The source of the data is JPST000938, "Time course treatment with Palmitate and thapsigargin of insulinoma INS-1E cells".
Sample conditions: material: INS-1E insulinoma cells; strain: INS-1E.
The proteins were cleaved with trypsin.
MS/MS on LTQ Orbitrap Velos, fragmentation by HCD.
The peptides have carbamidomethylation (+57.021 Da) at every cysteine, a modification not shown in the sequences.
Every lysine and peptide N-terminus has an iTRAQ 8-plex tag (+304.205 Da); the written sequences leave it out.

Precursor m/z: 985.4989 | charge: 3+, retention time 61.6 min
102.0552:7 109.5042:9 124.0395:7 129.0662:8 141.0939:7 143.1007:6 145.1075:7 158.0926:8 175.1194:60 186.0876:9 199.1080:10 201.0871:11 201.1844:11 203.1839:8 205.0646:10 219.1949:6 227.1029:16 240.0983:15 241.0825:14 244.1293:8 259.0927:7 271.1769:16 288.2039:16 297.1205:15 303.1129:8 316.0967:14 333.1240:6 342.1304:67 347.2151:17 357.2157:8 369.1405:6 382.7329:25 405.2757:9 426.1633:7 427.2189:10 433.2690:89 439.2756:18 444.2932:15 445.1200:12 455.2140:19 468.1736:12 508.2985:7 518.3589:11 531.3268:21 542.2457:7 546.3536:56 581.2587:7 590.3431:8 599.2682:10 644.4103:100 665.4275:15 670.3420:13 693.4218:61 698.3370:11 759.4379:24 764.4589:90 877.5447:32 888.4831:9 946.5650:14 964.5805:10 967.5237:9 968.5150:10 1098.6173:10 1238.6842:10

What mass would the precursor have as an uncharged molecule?
2953.475 Da = 3 × (m/z − 1.00728).

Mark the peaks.
175.12 (y1 +R), 288.20 (y2 +I), 444.29 (y4 +GV), 531.33 (y5 +S), 644.41 (y6 +L), 759.44 (y7 +D), 888.48 (y8 +E), 1098.62 (y10 +LP), 433.27 (b1 +Q), 546.35 (b2 +L), 693.42 (b3 +F), 764.46 (b4 +A), 877.54 (b5 +L), 964.58 (b6 +S), 158.09 (y1-NH3), 271.18 (y2-NH3), 967.52 (y9-H2O), 968.52 (y9-NH3), 1238.68 (y12-CH4SO), 946.57 (b6-H2O), 405.28 (a1), 518.36 (a2), 665.43 (a3), 186.09 (internal QG), 199.11 (internal PE-CO), 201.09 (internal AE), 205.06 (internal GM(+15.99)), 227.10 (internal PE), 241.08 (internal EE-H2O), 244.13 (internal SGV), 259.09 (internal EE), 303.11 (internal CAA), 333.12 (internal QGM(+15.99)), 342.13 (internal PED), 357.22 (internal LSGV), 455.21 (internal LPED), 542.25 (internal PEDLS), 599.27 (internal PEDLSG), 102.06 (imm E)

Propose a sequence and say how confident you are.
QLFALSCAAEEQGM(+15.99)LPEDLSGVIR
Probability: 99%